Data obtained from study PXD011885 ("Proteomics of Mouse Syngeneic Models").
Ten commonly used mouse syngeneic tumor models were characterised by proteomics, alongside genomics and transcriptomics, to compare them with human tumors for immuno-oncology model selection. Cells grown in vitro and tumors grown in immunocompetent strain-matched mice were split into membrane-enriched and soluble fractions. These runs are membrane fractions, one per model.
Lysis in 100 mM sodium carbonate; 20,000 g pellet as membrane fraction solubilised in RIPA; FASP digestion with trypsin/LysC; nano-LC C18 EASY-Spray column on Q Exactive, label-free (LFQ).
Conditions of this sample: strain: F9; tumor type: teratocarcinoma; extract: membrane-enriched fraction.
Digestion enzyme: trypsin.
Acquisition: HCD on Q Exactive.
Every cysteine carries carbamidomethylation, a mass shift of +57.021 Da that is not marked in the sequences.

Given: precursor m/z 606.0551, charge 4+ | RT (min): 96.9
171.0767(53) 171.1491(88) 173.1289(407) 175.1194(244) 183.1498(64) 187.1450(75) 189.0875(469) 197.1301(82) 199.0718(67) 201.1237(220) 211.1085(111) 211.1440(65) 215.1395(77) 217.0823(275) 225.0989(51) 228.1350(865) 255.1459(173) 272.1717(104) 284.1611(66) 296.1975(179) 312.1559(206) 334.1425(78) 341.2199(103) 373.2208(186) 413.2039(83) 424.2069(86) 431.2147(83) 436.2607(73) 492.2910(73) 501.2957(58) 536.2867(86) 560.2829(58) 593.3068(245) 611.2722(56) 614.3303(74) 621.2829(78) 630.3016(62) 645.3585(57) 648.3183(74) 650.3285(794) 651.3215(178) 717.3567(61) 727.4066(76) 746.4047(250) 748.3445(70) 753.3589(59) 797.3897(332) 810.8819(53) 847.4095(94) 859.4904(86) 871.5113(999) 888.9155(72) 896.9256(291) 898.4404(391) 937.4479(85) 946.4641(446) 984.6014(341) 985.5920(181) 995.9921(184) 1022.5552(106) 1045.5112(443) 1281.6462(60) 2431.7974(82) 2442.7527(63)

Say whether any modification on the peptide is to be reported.
No, there is none to report.

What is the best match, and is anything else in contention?
DTLTVVTADHSHVFTFGGYTPR (near certain)

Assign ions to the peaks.
  173.1289 internal TV-CO
  175.1194 y_1
  187.1450 internal TL-CO
  189.0875 a_2
  197.1301 internal TL-H2O
  199.0718 b_2-H2O
  201.1237 internal TV
  215.1395 internal TL
  217.0823 b_2
  225.0989 internal HS
  255.1459 y_2-NH3
  272.1717 y_2
  312.1559 b_3-H2O
  373.2208 y_3
  413.2039 b_4-H2O
  431.2147 b_4
  536.2867 y_4
  593.3068 y_5
  630.3016 b_12-H2O^2
  650.3285 y_6
  717.3567 b_20^3
  753.3589 y_13^2
  797.3897 y_7
  810.8819 y_14^2
  896.9256 y_16^2
  898.4404 y_8
  937.4479 y_17-H2O^2
  946.4641 y_17^2
  995.9921 y_18^2
  1045.5112 y_9
  1281.6462 y_11